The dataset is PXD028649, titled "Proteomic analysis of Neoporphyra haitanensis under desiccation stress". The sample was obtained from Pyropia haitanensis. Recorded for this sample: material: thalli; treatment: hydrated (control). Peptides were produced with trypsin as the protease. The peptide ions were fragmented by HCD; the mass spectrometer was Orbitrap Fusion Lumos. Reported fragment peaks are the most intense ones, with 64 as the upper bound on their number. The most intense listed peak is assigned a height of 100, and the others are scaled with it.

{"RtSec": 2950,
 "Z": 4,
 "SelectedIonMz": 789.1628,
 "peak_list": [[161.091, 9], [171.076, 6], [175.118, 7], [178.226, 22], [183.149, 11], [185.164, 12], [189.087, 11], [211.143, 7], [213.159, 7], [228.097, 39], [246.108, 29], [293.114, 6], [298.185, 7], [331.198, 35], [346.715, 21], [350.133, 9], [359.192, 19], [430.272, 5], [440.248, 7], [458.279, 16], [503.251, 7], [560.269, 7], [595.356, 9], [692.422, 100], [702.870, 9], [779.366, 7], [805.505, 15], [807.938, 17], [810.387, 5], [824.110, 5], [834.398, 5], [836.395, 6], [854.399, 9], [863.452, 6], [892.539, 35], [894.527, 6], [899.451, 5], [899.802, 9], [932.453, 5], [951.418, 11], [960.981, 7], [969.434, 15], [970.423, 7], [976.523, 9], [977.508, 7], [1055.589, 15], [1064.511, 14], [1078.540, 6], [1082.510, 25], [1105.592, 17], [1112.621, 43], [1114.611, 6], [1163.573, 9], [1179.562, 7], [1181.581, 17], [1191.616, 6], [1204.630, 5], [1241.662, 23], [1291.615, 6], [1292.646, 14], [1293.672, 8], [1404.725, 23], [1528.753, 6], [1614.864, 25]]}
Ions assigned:
161.091  a2
171.076  b2-H2O
175.118  y1
183.149  int. PI-CO
185.164  int. IV-CO
189.087  b2
211.143  int. PI
213.159  int. IV
228.097  b3-H2O
246.108  b3
293.114  int. YE
298.185  y5^2+
331.198  a4
346.715  y6^2+
350.133  int. YEG
359.192  b4
440.248  b5-H2O
503.251  int. PIYE
560.269  int. PIYEG
595.356  y5
692.422  y6
702.870  y12^2+
805.505  y7
807.938  y14^2+
892.539  y8
899.451  b26^3+
976.523  y17^2+
1055.589  y9
1112.621  y10
1241.662  y11
1404.725  y12
1614.864  y14
Peptide: TSGIVLDSGDGVTHTVPIYEGYSLPHAVLR
ID confidence: 99%
Precursor error: +2.5 ppm | Intensity explained: 66% | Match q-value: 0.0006 | Source protein: Uncharacterized protein (I4F81_008167, A0ACC3C7A1) | Observed mass: 3152.622 Da